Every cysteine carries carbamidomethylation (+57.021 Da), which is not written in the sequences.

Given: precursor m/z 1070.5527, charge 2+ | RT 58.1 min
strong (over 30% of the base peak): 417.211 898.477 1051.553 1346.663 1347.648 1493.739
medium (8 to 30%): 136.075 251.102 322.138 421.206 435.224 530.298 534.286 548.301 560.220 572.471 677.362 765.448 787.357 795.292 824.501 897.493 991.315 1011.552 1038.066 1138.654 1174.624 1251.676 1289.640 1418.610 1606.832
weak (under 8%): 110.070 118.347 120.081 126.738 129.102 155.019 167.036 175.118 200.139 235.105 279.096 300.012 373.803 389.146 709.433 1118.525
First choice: VSYALLFGDYLPQ(deam)NIQAAR
Probability: 0.35
Could also be: VSYALLFGDYLPQN(deam)IQAAR (prob. 0.35); VSYALLFGDYLPQNIQ(deam)AAR (prob. 0.30)
From protein: Protein sel-1 homolog 1 (SEL1L, Q9UBV2) | Location: 225-243 | Observed mass: 2139.091 Da
Assignments under the best match: 120.08 = imm F; 136.08 = imm Y; 175.12 = y1; 235.11 = int. YA; 251.10 = int. SY; 279.10 = int. DY; 322.14 = int. SYA; 421.21 = b4; 435.22 = int. SYAL; 534.29 = b5; 898.48 = y8; 1011.55 = y9; 1174.62 = y10; 1289.64 = y11; 1346.66 = y12; 1493.74 = y13; 1606.83 = y14

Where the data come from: organism=Homo sapiens. The digesting enzyme was trypsin. The experiment used HCD for fragmentation.